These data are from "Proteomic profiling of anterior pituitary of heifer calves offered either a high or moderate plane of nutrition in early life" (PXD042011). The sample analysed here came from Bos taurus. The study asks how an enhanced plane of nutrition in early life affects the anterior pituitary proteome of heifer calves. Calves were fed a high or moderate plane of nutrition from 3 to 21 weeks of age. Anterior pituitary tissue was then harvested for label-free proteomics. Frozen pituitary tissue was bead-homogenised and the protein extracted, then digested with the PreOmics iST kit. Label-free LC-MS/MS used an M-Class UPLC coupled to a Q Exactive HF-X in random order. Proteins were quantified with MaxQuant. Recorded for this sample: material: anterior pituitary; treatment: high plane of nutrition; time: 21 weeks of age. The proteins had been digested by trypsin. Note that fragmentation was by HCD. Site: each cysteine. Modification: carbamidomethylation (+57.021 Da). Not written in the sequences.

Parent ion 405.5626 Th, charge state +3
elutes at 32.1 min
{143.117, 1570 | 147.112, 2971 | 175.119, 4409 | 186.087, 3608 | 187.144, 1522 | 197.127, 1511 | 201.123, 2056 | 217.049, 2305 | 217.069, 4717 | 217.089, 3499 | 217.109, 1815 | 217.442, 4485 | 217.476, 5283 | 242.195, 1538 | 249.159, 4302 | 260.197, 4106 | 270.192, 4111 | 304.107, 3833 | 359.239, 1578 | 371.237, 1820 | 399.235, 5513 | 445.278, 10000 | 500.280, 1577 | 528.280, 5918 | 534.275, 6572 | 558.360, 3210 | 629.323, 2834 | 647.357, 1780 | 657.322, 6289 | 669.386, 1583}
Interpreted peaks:
445.278	y4+
657.322	b5+
528.280	b4+
399.235	b3+
270.192	b2+
260.197	y2+
186.087	GQ internal
558.360	y5+
147.112	y1+
629.323	a5+
371.237	a3+
669.386	y6-H2O+
500.280	a4+
242.195	a2+
Sequence: RLEEELGQLK 0.99
Share of listed intensity explained: 52%; Protein: Cytoskeleton associated protein 4 (CKAP4, F1ME65); Residues: 362-371; Organism: Bos taurus; Neutral mass: 1213.666 Da; Stretches of unproven order: R1-L2, G7-Q8